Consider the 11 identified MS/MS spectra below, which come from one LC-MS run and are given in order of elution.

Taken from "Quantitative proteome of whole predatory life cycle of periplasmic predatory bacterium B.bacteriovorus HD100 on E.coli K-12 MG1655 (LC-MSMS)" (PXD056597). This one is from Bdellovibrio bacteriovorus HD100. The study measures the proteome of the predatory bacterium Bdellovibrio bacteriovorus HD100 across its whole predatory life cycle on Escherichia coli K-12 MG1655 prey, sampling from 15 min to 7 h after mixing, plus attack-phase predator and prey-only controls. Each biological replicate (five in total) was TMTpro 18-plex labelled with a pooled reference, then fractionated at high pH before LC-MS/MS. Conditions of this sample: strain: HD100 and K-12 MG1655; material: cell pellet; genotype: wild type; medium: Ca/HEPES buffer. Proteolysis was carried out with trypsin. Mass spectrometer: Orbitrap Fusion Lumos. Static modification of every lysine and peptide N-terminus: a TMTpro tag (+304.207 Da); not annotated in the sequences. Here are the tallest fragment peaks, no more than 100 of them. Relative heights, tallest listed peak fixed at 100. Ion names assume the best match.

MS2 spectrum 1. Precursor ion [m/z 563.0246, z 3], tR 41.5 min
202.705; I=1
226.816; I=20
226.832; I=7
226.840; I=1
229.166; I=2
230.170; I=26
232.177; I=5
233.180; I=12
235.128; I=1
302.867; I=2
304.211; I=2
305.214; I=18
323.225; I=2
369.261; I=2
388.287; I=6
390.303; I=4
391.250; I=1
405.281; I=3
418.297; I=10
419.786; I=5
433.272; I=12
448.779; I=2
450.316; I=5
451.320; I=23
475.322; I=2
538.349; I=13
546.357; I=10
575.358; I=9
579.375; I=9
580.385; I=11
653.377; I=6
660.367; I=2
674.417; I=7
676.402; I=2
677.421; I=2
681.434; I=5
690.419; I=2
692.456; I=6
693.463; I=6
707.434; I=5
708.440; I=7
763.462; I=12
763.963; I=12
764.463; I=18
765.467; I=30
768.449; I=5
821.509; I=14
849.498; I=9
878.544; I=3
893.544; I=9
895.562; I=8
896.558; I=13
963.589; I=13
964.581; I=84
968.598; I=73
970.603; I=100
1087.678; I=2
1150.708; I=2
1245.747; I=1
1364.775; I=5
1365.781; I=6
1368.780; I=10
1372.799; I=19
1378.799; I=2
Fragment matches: y_1 451.32; intact tag 305.21; y_2 538.35; b_5^2 575.36; y_5 849.50; y_3 653.38; b_2^2 419.79; b_1^2 369.26
Best hit: KTPVDSK, probable, 90%

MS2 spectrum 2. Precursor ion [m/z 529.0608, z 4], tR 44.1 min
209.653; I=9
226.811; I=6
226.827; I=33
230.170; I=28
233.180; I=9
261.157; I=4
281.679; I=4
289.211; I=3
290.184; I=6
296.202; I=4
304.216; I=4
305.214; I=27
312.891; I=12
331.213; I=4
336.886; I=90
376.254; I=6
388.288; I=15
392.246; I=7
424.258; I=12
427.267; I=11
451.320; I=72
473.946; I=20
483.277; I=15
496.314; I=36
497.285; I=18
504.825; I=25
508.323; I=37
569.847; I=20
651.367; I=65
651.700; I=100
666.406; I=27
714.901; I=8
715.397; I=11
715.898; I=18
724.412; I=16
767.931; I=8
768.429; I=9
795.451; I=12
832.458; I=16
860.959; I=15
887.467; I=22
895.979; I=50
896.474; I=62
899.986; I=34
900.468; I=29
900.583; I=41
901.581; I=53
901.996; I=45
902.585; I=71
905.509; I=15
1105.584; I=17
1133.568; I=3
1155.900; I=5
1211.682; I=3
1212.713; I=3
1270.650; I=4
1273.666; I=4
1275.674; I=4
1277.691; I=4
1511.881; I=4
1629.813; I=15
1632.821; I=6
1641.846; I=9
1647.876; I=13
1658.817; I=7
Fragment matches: b_3^3 336.89; y_1 451.32; b_3-NH3^2 496.31; y_3 666.41; intact tag 305.21; b_3^2 504.83; b_4-NH3^2 569.85; b_6-NH3^2 715.90; y_6 1105.58; b_6^2 724.41; b_6^3 483.28; y_4 795.45; b_7^2 13C 768.43; b_7^2 767.93; y_2-NH3^2 281.68
Best hit: RKDFYESQK, probable, 95%

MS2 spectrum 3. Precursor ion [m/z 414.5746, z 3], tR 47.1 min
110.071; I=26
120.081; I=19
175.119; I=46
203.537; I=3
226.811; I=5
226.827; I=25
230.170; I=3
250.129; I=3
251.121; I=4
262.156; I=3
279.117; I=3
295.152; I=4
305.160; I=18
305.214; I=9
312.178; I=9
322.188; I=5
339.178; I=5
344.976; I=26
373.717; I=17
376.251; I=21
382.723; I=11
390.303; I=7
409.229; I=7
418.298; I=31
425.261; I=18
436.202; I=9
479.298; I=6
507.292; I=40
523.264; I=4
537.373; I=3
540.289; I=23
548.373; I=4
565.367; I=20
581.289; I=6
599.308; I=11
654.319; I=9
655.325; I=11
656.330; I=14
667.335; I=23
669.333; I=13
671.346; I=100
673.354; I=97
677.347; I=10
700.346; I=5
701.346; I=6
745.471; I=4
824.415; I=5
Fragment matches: y_1 175.12; b_1 418.30; imm(H) 110.07; y_4 540.29; b_2 565.37; imm(F) 120.08; y_3 425.26; y_5 677.35; intact tag 305.21; y_2 312.18; a_1 390.30; b_4^2 409.23; y_5^2 339.18; y_6 824.42; y_2-NH3 295.15; y_4-NH3 523.26; a_2 537.37
Best hit: LFHDIHR, secure, 99%

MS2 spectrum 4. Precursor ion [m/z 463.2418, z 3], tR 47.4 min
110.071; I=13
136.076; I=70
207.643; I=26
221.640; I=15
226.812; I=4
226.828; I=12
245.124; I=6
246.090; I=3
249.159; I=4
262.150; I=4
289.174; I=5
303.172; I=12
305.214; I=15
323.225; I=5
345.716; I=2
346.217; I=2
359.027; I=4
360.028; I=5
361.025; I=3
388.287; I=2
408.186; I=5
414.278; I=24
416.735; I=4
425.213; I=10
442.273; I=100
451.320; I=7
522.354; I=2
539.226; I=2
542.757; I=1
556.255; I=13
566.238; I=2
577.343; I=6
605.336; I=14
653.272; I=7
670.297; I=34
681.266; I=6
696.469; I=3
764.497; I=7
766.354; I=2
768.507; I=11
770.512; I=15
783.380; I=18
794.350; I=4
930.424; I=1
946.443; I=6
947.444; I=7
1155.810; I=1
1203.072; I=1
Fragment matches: b_1 442.27; imm(Y) 136.08; y_5 670.30; a_1 414.28; y_6 783.38; intact tag 305.21; b_1^2 221.64; b_2 605.34; imm(H) 110.07; y_4 556.26; b_2^2 303.17; y_3 425.21; y_7 13C 947.44; y_5-NH3 653.27; y_2-NH3 245.12; y_7 946.44; a_2 577.34; y_3-NH3 408.19; b_4^2 416.74; y_2 262.15; int NM 246.09; y_6-NH3 766.35; y_4-NH3 539.23
Best hit: HYLNMYSR, secure, 99%

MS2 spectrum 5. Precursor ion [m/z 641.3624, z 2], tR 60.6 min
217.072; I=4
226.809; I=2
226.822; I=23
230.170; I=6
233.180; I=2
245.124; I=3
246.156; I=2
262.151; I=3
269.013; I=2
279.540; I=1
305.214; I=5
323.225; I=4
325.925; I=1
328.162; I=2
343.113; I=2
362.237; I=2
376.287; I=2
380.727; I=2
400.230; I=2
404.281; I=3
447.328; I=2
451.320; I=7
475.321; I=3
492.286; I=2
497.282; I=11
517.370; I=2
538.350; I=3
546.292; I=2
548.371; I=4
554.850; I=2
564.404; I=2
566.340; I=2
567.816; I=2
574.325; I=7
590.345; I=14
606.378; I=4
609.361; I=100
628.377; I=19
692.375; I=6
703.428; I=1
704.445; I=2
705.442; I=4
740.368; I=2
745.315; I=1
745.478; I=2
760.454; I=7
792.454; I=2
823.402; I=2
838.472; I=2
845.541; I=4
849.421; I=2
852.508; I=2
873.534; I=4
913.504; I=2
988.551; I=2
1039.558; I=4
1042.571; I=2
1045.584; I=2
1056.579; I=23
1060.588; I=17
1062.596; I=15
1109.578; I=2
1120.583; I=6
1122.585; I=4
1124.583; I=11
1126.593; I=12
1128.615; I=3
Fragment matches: parent-CH4SO^2 609.36; y_6-CH4SO 628.38; b_3 590.35; b_5 760.45; y_6 692.38; intact tag 305.21; b_6 873.53; a_6 845.54; y_2-NH3 245.12; y_2 262.15; b_2 475.32; b_1 362.24; a_2 447.33; b_4 703.43
Best hit: GIDLGLM(ox)SR, probable, 90%
Looks chimeric with: TSLVFGQM(ox)NEPPGAR [z=3] - y_2 246.16; y_4 400.23; y_5 497.28; b_3 606.38; b_4 705.44; y_7 740.37

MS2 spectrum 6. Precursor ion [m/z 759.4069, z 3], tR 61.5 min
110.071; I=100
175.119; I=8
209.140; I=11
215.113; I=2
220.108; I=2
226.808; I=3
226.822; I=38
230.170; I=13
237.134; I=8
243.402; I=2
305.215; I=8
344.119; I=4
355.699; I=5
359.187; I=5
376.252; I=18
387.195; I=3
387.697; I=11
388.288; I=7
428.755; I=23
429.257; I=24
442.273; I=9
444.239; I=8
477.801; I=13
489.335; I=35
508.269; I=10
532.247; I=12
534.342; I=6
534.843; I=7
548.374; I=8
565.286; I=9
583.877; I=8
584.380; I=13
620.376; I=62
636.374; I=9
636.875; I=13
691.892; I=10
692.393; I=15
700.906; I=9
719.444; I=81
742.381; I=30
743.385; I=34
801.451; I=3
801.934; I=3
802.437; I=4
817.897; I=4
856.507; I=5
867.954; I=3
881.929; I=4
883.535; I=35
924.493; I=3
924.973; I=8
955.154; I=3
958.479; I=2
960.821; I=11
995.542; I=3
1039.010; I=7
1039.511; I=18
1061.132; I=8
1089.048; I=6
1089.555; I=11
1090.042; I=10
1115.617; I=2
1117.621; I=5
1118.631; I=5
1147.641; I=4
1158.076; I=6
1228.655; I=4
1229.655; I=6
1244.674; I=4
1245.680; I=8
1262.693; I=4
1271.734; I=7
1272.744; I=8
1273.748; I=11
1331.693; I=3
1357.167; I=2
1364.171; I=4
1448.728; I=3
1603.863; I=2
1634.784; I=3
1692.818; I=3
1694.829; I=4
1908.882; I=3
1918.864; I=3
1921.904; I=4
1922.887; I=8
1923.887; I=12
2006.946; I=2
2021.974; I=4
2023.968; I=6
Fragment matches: imm(H) 110.07; y_9 883.54; b_4^2 387.70; b_6^2 508.27; b_1 442.27; b_7^2 565.29; intact tag 305.22; y_1 175.12; b_5^2 444.24; b_3^2 359.19; y_11 1147.64; y_2-NH3 215.11
Best hit: HM(ox)QGLQNTYPLATVAVGR, probable, 90%
Looks chimeric with: ALMVHVGGDNMSDQPKPLGGGGER [z=4] - b_2 489.34; y_6 532.25; b_3 620.38; b_4 719.44; y_8 742.38; b_5 856.51; y_10 1271.73

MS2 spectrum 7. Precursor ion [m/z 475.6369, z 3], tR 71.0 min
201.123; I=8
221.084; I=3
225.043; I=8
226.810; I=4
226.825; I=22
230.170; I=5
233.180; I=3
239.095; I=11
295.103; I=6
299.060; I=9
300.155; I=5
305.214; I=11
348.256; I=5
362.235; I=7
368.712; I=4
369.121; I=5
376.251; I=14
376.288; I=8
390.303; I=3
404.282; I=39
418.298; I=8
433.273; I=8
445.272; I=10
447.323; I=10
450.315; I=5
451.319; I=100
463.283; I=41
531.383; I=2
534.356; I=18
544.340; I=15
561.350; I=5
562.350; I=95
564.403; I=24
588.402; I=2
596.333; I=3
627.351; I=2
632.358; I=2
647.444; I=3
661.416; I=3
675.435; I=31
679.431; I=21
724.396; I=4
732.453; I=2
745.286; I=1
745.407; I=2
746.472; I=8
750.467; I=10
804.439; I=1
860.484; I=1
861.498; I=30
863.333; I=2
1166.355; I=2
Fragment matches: y_1 451.32; b_3 562.35; b_2 463.28; b_4 675.44; b_6 861.50; y_2 564.40; y_3 679.43; a_3 534.36; b_3-H2O 544.34; b_1 376.25; intact tag 305.21; y_4 750.47; b_2-H2O 445.27; b_5 746.47; int LAD 300.16; a_1 348.26; y_3-H2O 661.42; a_4 647.44; y_4-H2O 732.45
Best hit: ASVLADIK, secure, 99%

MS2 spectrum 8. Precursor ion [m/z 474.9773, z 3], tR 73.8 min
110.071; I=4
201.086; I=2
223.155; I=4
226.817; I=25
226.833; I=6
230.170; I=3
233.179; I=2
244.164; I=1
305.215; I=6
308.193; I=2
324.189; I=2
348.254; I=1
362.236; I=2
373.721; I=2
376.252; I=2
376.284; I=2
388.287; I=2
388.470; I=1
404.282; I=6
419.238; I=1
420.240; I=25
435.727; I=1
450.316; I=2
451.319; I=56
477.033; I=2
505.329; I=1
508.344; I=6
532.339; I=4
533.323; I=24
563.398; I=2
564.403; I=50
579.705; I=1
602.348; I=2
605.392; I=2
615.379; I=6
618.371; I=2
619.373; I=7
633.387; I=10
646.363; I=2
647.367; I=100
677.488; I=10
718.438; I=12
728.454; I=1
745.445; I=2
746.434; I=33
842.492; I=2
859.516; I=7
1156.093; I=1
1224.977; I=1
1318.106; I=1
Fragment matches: b_3 647.37; y_1 451.32; y_2 564.40; b_4 746.43; b_1 420.24; b_2 533.32; a_4 718.44; y_3 677.49; b_5 859.52; a_3 619.37; intact tag 305.22; b_5-NH3 842.49; a_2 505.33
Best hit: DINVLIK, probable, 95%

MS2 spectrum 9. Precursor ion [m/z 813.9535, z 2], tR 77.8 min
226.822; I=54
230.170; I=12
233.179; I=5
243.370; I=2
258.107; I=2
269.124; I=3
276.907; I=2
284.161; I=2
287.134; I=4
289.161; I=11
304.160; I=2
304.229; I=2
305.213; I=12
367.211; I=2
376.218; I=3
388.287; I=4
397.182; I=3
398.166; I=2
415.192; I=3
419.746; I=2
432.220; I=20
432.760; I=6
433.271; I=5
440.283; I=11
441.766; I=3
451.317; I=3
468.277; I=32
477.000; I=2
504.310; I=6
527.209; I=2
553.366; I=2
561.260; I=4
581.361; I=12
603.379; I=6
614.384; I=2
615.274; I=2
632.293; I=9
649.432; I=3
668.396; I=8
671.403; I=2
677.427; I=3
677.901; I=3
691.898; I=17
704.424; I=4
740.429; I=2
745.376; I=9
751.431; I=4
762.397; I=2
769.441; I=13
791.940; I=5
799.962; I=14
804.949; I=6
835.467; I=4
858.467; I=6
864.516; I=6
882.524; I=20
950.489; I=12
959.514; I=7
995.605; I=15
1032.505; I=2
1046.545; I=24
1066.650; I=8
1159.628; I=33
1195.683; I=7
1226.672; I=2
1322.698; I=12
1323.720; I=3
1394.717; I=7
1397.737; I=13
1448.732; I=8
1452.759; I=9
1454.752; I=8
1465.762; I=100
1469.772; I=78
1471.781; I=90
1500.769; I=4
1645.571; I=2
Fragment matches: y_10 1159.63; b_1 468.28; y_9 1046.55; y_3 432.22; b_5 882.52; b_6 995.61; b_4 769.44; b_2 581.36; intact tag 305.21; a_1 440.28; y_6 745.38; y_5 632.29; b_7 1066.65; b_3 668.40; y_8 959.51; b_8 1195.68; y_7 858.47; b_5-H2O 864.52; parent-H2O^2 804.95; b_4-H2O 751.43; y_4 561.26; y_2-NH3 287.13; y_3-NH3 415.19; y_5-NH3 615.27; a_2 553.37; y_2 304.16
Best hit: YLSTLLAEQER, secure, 99%

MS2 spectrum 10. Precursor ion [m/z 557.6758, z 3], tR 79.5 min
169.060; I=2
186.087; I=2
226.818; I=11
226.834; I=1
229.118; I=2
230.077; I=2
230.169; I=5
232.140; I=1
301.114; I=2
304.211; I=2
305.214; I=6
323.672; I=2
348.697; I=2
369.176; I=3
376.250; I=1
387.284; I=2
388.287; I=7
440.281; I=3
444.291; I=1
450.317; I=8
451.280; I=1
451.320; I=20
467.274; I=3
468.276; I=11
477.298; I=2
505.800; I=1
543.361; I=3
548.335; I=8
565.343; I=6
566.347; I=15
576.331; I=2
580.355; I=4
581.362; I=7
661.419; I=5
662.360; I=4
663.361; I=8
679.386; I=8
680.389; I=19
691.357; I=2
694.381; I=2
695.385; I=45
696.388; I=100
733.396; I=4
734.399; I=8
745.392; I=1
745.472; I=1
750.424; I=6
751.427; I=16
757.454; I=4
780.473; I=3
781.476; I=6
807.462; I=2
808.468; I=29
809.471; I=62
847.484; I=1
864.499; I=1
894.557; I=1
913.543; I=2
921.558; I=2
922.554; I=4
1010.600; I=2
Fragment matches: b_3 548.34; intact tag 305.21; b_4 661.42; y_7 757.45; y_5 543.36; y_9 913.54; y_10 1010.60; b_2 477.30; y_4 444.29; y_10^2 505.80; y_2 232.14; b_1 376.25
Best hit: ATALPGVDVVIVGR, probable, 90%
Looks chimeric with: YLDLIANDK [z=3] - y_1 451.32; y_2 566.35; b_2 581.36; y_3 680.39; b_3 696.39; y_4 751.43; b_4 809.47; b_5 922.55

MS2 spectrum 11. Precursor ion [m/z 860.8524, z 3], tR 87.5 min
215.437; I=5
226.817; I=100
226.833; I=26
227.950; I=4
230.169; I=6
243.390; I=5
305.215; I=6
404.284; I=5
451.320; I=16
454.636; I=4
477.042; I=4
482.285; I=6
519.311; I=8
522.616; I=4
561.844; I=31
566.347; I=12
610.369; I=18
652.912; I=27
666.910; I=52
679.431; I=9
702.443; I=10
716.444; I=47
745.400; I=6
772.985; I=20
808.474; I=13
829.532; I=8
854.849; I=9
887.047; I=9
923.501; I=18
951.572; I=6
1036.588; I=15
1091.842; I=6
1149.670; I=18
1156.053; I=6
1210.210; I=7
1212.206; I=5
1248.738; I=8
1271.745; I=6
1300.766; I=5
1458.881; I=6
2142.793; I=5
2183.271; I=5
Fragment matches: b_7^2 666.91; b_8^2 716.44; b_5^2 561.84; b_9^2 772.99; y_7 1149.67; y_5 923.50; b_6^2 610.37; y_1 451.32; y_6 1036.59; y_4 808.47; y_2 566.35; b_11^2 887.05; y_3 679.43; parent-H2O^3 854.85; b_10^2 829.53; b_2 519.31; y_8 1248.74; b_12^2 951.57; y_10 1458.88; intact tag 305.22; b_1 404.28
Best hit: VDKGNPLVLLDEIDK, secure, 99%